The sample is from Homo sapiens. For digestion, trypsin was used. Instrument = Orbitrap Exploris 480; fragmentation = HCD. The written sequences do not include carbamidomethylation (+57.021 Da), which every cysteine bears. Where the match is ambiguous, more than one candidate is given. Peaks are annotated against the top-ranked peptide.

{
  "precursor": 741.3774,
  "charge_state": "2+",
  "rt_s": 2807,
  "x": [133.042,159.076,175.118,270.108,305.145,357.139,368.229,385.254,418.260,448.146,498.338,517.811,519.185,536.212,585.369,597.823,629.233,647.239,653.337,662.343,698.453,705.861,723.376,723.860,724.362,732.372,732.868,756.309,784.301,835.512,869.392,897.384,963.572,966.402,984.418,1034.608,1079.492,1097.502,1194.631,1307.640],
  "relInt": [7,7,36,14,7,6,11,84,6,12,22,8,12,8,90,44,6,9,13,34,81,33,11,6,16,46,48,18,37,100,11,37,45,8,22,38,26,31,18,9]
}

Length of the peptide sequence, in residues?
The peptide has 13 residues.

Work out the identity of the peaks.
175.118 -> y1 +R, 385.254 -> y3 +PL, 498.338 -> y4 +L, 585.369 -> y5 +S, 698.453 -> y6 +L, 835.512 -> y7 +H, 418.260 -> y7++, 963.572 -> y8 +Q, 1034.608 -> y9 +A, 517.811 -> y9++, 1194.631 -> y10 +C, 597.823 -> y10++, 662.343 -> y11++ +E, 705.861 -> y12++ +S, 159.076 -> b2 +AS, 448.146 -> b4 +EC, 519.185 -> b5 +A, 647.239 -> b6 +Q, 784.301 -> b7 +H, 897.384 -> b8 +L, 984.418 -> b9 +S, 1097.502 -> b10 +L, 1307.640 -> b12 +PL, 368.229 -> y3-NH3, 653.337 -> y11-H2O++, 270.108 -> b3-H2O, 629.233 -> b6-H2O, 966.402 -> b9-H2O, 1079.492 -> b10-H2O, 756.309 -> a7, 869.392 -> a8, 732.372 -> precursor-H2O++, 732.868 -> precursor-NH3++, 133.042 -> imm C(cam)

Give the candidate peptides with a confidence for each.
  ASECAQHLSLPLR (prob. 99%)

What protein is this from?
Peptidoglycan recognition protein 1 (PGLYRP1, O75594), residues 43 to 55.

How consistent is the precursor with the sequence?
Since the calculated m/z is 741.3801, the error works out to -3.6 ppm.